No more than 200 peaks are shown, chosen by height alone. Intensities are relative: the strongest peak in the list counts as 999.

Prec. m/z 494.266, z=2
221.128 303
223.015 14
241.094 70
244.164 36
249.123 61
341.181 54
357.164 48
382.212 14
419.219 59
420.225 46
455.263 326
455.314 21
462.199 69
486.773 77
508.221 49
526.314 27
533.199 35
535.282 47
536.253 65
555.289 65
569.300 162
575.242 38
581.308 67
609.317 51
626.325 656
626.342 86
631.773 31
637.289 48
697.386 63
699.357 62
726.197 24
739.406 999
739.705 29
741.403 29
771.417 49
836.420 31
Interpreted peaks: [(739.406, "y7"), (626.325, "y6"), (455.263, "y4"), (221.128, "a2"), (569.300, "y5"), (249.123, "b2"), (341.181, "y3-17"), (244.164, "y2")]
Assignment: TFLGNPNPK, 99%
Theoretical neutral mass: 986.5185 Da; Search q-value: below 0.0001; Source protein: TonB-linked outer membrane protein, SusC/RagA family (SAMN05444388_1266, A0A1M5W982); Species: Flavobacterium johnsoniae; Observed mass: 986.517 Da; Residues the ladder does not order: T1-F2, P6-N7, P8-K9

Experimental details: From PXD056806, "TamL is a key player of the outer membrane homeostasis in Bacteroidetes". Organism(s): Flavobacterium johnsoniae. Sample conditions: medium: CYE medium. Cleaved with trypsin. These spectra were measured on timsTOF Pro.